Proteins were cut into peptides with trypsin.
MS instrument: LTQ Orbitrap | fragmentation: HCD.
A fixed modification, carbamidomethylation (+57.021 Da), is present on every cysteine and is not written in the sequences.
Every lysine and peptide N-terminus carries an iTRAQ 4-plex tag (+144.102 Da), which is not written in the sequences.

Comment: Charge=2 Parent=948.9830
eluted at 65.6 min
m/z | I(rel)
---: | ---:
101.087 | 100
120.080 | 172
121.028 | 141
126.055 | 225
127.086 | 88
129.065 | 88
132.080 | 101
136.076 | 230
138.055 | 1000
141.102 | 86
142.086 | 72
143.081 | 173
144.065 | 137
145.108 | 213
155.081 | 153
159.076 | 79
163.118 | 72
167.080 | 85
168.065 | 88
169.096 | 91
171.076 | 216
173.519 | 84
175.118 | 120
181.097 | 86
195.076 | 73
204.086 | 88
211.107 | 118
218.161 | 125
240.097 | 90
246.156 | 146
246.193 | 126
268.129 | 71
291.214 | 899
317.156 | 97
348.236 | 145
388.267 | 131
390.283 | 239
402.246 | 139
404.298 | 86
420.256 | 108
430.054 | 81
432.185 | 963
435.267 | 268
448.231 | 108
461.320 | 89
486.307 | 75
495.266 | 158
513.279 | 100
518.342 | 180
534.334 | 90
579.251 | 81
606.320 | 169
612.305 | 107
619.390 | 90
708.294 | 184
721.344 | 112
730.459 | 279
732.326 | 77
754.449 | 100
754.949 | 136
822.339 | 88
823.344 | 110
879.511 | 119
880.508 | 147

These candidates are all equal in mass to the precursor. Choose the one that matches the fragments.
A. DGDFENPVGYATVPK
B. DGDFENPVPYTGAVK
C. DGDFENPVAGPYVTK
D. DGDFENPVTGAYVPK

It is B, DGDFENPVPYTGAVK.

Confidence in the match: near certain
Identified fragments: 291.214 = y1, 390.283 = y2, 461.320 = y3, 518.342 = y4, 619.390 = y5, 879.511 = y7, 317.156 = b2, 432.185 = b3, 579.251 = b4, 708.294 = b5, 822.339 = b6, 120.080 = F immonium, 136.076 = Y immonium, 145.108 = intact tag